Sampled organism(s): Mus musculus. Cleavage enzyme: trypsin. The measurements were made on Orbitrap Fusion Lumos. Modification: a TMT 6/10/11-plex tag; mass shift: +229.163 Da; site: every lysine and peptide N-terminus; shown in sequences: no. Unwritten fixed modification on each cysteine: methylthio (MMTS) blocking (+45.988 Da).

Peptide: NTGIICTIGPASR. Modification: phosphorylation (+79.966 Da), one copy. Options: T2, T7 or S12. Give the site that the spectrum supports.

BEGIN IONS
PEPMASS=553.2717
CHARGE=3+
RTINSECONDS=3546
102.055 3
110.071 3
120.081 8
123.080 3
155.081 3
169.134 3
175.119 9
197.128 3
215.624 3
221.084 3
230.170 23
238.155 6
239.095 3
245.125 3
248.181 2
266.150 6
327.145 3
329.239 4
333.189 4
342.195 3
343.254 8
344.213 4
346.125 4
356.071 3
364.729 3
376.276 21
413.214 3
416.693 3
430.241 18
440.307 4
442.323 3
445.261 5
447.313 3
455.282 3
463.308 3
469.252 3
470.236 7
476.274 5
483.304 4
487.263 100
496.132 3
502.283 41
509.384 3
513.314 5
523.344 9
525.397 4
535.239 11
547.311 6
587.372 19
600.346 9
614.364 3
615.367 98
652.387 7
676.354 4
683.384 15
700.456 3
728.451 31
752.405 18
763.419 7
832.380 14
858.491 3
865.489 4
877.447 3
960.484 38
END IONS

What is seen for b3 at 502.283, b4 at 615.367 and b5 at 728.451 fits T7 and does not fit T2. Ion evidence (y4 at 430.241, y5 at 487.263 and y6 at 600.346) fits T7, not S12. It sits on T7: NTGIICT[+79.9663]IGPASR.

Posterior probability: 99%
Fragment annotation:
mz,ion
175.119,y1
333.189,y3
430.241,y4
215.624,y4^2
487.263,y5
600.346,y6
344.213,b1
445.261,b2
502.283,b3
615.367,b4
728.451,b5
877.447,b6
245.125,y2-NH3
413.214,y4-NH3
469.252,y5-H2O
470.236,y5-NH3
683.384,y7-H3PO4
342.195,y7-H3PO4^2
832.380,y8-H3PO4
416.693,y8-H3PO4^2
960.484,b7-H3PO4
587.372,a4
700.456,a5
155.081,int. GP
230.170,whole tag